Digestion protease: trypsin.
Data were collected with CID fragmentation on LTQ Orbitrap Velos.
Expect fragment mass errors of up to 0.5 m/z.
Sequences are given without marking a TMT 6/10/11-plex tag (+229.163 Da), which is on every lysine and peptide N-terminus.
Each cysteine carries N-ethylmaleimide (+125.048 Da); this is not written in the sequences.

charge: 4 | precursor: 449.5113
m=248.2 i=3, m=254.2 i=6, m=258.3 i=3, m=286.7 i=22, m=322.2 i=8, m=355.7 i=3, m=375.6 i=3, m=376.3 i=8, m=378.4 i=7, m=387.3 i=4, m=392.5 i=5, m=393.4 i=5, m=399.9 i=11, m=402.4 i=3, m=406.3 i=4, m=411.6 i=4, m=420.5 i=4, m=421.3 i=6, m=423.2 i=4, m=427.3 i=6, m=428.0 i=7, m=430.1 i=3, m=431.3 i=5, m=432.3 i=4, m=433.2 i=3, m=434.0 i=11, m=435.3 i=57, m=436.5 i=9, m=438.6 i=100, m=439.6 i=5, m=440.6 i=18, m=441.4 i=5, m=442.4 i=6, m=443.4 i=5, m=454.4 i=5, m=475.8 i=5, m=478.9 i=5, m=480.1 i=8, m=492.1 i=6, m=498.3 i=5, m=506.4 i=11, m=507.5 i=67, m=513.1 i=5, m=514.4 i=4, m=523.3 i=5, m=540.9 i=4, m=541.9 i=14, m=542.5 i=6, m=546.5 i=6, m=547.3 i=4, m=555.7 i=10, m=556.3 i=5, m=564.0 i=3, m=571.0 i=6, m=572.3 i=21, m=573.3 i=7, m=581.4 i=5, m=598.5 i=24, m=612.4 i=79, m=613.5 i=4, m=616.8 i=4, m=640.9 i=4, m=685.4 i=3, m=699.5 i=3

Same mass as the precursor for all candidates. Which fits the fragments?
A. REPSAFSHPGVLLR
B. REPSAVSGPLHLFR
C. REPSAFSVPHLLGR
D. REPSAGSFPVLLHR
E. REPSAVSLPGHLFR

Best fit: B
Matched b and y ions per candidate: 10 for A, 18 for B, 8 for C, 9 for D and 15 for E.

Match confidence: 0.99
Ion assignments: b3 or b10²⁺ at 612.4, b8²⁺ at 507.5, y3 at 435.3, y4²⁺ at 286.7, y4 at 572.3, b9²⁺ at 555.7, y3+i at 436.5, y2 at 322.2, y4+i at 573.3, y5 at 685.4, b4 at 699.5